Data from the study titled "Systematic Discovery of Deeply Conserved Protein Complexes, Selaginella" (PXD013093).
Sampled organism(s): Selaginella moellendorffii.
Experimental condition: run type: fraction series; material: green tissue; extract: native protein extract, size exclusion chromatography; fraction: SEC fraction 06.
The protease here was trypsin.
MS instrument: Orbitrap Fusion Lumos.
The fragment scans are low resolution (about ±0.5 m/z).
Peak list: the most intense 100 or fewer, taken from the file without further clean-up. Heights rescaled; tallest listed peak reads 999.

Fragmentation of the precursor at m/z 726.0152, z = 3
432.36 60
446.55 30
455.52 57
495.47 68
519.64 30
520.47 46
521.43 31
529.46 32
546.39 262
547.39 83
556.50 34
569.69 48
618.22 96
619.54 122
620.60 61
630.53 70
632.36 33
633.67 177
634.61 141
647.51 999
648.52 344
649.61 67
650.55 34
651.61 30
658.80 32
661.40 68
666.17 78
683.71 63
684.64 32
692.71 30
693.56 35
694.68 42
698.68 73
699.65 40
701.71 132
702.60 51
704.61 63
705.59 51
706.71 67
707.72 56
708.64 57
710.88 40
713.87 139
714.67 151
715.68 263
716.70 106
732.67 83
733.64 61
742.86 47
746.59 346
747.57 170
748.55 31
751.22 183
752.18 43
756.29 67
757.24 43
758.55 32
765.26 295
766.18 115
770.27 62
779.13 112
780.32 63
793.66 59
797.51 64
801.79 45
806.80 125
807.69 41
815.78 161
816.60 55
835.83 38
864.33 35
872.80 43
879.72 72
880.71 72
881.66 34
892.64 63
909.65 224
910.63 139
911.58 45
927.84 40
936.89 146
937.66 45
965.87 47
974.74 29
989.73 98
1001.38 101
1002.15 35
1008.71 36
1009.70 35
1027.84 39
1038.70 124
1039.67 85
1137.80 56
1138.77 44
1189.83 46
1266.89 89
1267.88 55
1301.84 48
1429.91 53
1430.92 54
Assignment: VKDYLLM[Oxidation]EEEYVTNQER at M+1
Match probability: 0.90
Next best: RSSSSNYEEQVYQAQKGSK (prob. 0.05)
Another sequence also explains some of the peaks.
PTMs: oxidation on M7
Formula: C94H147N23O34S
Theoretical neutral mass: 2174.0202 Da
Intensity explained: 55%
Precursor neutral mass: 2175.024 Da (M+1 peak)
Order not fixed by the main ion series: V1-K2, D3-L5
Identified fragments under the best match: 432.36 (y3) | 529.46 (y4-NH3) | 546.39 (y4) | 547.39 (y4 isotope) | 619.54 (b5) | 620.60 (b5 isotope) | 647.51 (y5) | 648.52 (y5 isotope) | 714.67 (b6-H2O) | 715.68 (b11++) | 732.67 (b6) | 746.59 (y6) | 747.57 (y6 isotope) | 765.26 (b12++) | 779.13 (y12++) | 806.80 (b13-H2O++) | 815.78 (b13++) | 879.72 (b7) | 892.64 (y7-NH3) | 909.65 (y7) | 910.63 (y7 isotope) | 936.89 (b15++) | 974.74 (y15++) | 1001.38 (b16++) | 1008.71 (b8) | 1038.70 (y8 or y16++) | 1137.80 (b9) | 1138.77 (b9 isotope) | 1266.89 (b10) | 1267.88 (b10 isotope) | 1429.91 (b11) | 1430.92 (b11 isotope)